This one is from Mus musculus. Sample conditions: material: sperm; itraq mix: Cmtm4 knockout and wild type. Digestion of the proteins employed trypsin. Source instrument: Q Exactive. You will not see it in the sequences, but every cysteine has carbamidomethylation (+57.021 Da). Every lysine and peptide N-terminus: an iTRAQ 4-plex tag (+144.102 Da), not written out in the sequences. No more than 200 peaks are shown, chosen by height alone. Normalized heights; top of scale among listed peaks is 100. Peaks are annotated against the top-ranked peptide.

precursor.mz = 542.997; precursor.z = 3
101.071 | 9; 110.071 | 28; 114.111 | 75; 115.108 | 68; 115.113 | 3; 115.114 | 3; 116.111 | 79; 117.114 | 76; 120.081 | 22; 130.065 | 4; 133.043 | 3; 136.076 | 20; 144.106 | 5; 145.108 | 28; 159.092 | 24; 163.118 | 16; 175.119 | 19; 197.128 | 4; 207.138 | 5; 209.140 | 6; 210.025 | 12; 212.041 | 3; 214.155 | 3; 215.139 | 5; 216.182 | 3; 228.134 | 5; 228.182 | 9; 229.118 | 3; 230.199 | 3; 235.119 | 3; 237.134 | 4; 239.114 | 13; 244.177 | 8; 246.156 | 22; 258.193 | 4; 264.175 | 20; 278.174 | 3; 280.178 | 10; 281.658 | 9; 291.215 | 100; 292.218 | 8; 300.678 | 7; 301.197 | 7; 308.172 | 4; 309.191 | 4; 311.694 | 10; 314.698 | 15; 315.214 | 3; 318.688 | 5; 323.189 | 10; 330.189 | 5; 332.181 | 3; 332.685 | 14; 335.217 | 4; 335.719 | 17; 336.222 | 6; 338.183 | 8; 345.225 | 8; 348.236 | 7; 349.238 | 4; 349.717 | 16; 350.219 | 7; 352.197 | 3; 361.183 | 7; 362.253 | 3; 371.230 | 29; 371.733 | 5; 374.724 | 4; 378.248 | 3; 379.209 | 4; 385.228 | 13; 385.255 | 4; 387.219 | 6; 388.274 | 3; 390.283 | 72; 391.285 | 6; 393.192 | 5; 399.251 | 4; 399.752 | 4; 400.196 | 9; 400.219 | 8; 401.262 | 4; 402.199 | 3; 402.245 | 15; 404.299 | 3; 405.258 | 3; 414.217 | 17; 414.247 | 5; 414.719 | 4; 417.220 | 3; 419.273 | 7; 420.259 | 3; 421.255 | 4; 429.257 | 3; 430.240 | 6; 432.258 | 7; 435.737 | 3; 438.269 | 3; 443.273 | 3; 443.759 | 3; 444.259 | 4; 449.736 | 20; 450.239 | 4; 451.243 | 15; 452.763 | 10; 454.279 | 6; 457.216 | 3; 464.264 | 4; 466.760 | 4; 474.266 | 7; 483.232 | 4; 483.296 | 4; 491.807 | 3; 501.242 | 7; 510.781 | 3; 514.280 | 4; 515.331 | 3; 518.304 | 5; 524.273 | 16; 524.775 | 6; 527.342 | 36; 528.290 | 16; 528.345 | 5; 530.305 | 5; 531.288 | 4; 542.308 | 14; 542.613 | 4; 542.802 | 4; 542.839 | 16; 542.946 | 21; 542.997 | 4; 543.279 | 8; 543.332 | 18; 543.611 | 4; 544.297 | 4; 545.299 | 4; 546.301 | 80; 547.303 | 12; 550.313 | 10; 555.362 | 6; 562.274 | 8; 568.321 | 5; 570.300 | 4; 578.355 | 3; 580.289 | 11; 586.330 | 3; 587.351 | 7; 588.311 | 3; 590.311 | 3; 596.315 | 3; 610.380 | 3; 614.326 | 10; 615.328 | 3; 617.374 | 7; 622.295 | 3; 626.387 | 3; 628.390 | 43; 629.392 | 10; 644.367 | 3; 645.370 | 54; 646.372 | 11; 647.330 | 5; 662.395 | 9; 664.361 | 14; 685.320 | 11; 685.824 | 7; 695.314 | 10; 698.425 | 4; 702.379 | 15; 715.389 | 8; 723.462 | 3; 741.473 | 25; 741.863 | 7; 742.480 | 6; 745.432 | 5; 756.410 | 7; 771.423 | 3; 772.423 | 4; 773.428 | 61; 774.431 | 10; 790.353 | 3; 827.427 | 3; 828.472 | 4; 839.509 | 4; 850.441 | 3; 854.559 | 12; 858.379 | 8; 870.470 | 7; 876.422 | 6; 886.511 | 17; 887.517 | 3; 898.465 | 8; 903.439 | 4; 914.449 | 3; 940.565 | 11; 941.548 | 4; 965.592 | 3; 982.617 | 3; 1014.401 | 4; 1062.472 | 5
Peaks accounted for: 101.071 [imm. Q], 110.071 [imm. H], 114.111 [reporter ion], 115.108 [reporter ion], 115.113 [reporter ion], 115.114 [reporter ion], 116.111 [reporter ion], 117.114 [reporter ion], 145.108 [tag ion], 197.128 [int. IT-H2O], 209.140 [int. HV-CO], 215.139 [int. IT], 216.182 [a1], 228.134 [int. VQ], 237.134 [int. HV], 239.114 [int. TH], 244.177 [b1], 264.175 [y3 2+], 291.215 [y1], 292.218 [y1 M+1], 314.698 [y4 2+], 338.183 [int. THV], 345.225 [b2], 352.197 [int. ITH], 390.283 [y2], 391.285 [y2 M+1], 402.199 [int. TSNV], 414.247 [b3-H2O], 419.273 [y6-NH3 2+], 432.258 [b3], 483.296 [y7-NH3 2+], 491.807 [y7 2+], 518.304 [a4], 527.342 [y3], 528.290 [b4-H2O], 528.345 [y3 M+1], 542.997 [precursor 3+], 546.301 [b4], 547.303 [b4 M+1], 610.380 [y4-H2O], 617.374 [a5], 628.390 [y4], 629.392 [y4 M+1], 645.370 [b5], 646.372 [b5 M+1], 723.462 [y5-H2O], 741.473 [y5], 742.480 [y5 M+1], 745.432 [a6], 773.428 [b6], 774.431 [b6 M+1], 854.559 [y6], 886.511 [b7], 887.517 [b7 M+1], 965.592 [y7-NH3], 982.617 [y7]
Interpretation: VTSNVQIITHVK, 99%
PTMs: only the fixed ones; Elemental formula: C67[13C]6H127N19[15N]2O20; Calculated mass: 1625.9708 Da; Intensity explained: 53%; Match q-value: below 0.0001; Order taken from the database: none